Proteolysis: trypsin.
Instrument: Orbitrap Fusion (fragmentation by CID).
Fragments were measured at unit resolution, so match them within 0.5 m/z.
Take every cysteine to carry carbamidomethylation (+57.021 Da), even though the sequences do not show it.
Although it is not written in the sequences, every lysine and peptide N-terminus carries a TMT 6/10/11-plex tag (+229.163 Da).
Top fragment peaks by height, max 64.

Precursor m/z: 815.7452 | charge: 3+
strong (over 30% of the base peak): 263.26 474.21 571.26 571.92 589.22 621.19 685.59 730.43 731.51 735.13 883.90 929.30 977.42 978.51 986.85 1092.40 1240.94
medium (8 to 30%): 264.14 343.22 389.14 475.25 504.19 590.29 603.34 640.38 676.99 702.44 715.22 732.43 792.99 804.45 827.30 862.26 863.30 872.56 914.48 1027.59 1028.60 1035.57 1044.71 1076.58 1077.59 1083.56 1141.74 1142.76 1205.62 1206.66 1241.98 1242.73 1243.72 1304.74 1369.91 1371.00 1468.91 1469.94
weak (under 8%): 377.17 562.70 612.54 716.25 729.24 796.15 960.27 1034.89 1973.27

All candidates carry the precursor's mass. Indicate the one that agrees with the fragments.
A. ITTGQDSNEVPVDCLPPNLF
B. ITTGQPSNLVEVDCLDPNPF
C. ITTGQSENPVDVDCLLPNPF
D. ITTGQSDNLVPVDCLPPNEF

B, namely ITTGQPSNLVEVDCLDPNPF. Matched b and y fragment ions: 2 for A, 19 for B, 5 for C and 4 for D.

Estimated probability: 0.99
Assigned peaks: 263.26 -> y2 | 343.22 -> b1 | 377.17 -> y3 | 474.21 -> y4 | 475.25 -> y4 13C | 571.26 -> y5-H2O or b9++ | 589.22 -> y5 | 590.29 -> y5 13C | 621.19 -> b10++ | 685.59 -> b11++ | 702.44 -> y6 | 730.43 -> b5 | 731.51 -> b5 13C | 735.13 -> b12++ | 827.30 -> b6 | 862.26 -> y7 | 872.56 -> b14++ | 914.48 -> b7 | 929.30 -> b15++ | 960.27 -> y8-NH3 | 977.42 -> y8 | 986.85 -> b16++ | 1028.60 -> b8 | 1034.89 -> b17++ | 1076.58 -> y9 | 1077.59 -> y9 13C | 1092.40 -> b18++ | 1141.74 -> b9 | 1142.76 -> b9 13C | 1205.62 -> y10 | 1206.66 -> y10 13C | 1240.94 -> b10 | 1241.98 -> b10 13C | 1304.74 -> y11 | 1369.91 -> b11 | 1371.00 -> b11 13C | 1468.91 -> b12